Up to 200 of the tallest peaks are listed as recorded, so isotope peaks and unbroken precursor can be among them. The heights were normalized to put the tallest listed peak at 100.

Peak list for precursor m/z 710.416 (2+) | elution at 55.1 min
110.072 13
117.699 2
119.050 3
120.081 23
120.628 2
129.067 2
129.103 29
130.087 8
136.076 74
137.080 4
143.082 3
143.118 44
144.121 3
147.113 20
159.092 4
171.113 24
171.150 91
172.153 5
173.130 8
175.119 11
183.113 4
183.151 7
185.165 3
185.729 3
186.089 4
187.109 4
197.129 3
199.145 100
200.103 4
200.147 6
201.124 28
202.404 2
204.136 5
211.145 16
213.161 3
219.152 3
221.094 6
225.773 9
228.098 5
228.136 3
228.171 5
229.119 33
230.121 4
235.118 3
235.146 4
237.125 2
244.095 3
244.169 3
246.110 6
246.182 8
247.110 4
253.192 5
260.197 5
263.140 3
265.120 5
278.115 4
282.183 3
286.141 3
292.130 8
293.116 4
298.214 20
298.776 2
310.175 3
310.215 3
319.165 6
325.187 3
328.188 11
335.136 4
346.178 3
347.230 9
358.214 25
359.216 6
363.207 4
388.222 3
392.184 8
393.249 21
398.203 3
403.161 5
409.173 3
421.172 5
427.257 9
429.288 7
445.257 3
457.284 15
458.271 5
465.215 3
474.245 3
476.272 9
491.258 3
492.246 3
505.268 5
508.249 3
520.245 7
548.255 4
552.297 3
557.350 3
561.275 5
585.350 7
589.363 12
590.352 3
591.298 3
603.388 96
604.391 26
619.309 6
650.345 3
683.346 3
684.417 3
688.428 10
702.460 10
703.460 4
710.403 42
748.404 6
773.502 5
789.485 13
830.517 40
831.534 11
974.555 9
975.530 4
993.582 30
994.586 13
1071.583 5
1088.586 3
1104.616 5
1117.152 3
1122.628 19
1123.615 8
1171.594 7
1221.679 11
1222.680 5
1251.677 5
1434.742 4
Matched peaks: 147.113 [y(1) +K]; 246.182 [y(2) +V]; 393.249 [y(3) +F]; 603.388 [y(5) +PI]; 702.460 [y(6) +V]; 773.502 [y(7) +A]; 830.517 [y(8) +G]; 993.582 [y(9) +Y]; 1122.628 [y(10) +E]; 199.145 [b(2) +VV]; 298.214 [b(3) +V]; 427.257 [b(4) +E]; 129.103 [y(1)-H2O]; 130.087 [y(1)-NH3]; 228.171 [y(2)-H2O]; 1104.616 [y(10)-H2O]; 171.150 [a(2)]; 129.067 [GA internal]; 143.118 [AV-CO internal]; 171.113 [AV internal]; 183.151 [PI-CO internal]; 197.129 [VP internal]; 201.124 [VE-CO internal]; 211.145 [PI internal]; 221.094 [YG internal]; 228.136 [GAV internal]; 229.119 [VE internal]; 265.120 [EY-CO internal]; 292.130 [YGA internal]; 293.116 [EY internal]; 310.175 [VVE-H2O internal]; 310.215 [VPI internal]; 325.187 [GAVP internal]; 328.188 [VVE internal]; 358.214 [PIF internal]; 392.184 [VEY internal]; 421.172 [EYGA internal]; 457.284 [VPIF internal]; 120.081 [F immonium]; 136.076 [Y immonium]; 137.080 [Y immonium M+1]; 144.121 [AV-CO internal M+1]; 172.153 [a(2) M+1]; 200.147 [b(2) M+1]; 230.121 [VE internal M+1]; 359.216 [PIF internal M+1]; 604.391 [y(5) M+1]; 703.460 [y(6) M+1]; 994.586 [y(9) M+1]
Suggested sequence: VVVEYGAVPIFVK
Match probability: 99%
Modifications: none
Matched intensity: 68%
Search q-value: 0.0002
Order taken from the database: P9-I10

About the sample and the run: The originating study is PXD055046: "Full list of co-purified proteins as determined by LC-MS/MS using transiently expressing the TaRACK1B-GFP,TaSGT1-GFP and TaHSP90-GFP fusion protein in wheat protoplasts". This one is from Triticum aestivum. Sample conditions: material: protoplasts; genotype: transient expression of TaSGT1-GFP; treatment: bait TaSGT1-GFP; time: 16 h after transfection; extract: immunoprecipitation eluate. Digestion: trypsin. For these spectra the fragmentation method was HCD.